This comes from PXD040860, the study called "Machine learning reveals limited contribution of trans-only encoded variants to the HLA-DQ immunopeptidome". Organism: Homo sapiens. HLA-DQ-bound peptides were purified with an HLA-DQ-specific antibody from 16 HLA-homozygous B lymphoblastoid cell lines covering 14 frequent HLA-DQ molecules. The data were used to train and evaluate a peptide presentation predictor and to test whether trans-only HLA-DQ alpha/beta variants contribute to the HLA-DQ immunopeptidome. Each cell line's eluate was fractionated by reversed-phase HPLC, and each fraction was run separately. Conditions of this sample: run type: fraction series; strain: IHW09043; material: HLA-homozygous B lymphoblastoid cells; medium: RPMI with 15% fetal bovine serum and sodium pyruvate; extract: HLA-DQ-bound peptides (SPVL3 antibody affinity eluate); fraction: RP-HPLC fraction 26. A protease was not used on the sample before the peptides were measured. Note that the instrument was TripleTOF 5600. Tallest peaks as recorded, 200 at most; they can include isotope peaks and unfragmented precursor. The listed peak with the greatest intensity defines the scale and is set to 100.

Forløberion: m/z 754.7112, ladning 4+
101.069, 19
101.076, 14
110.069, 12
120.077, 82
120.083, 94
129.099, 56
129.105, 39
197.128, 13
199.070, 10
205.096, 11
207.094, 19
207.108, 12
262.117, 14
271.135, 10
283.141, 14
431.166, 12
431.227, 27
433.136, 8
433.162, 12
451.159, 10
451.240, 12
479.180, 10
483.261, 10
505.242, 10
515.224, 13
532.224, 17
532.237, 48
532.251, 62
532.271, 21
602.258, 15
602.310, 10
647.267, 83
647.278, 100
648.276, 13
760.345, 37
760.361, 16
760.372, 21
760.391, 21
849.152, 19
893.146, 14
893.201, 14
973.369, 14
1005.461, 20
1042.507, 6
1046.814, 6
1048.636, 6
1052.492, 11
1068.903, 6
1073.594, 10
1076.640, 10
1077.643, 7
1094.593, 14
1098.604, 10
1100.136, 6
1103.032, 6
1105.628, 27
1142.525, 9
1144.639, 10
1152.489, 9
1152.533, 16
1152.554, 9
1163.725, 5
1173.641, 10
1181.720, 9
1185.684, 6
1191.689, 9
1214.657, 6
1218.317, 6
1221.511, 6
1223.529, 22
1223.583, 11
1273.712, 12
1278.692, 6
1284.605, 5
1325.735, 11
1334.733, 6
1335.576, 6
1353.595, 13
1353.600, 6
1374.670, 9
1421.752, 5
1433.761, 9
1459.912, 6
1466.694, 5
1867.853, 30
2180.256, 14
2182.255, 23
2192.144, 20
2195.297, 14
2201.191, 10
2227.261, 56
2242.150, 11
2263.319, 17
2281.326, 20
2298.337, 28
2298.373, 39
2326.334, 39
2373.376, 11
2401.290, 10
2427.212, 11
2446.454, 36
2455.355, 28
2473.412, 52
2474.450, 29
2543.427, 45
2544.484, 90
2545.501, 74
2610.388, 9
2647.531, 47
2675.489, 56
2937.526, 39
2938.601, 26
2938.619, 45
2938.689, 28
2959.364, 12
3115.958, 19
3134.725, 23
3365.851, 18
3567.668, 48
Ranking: none found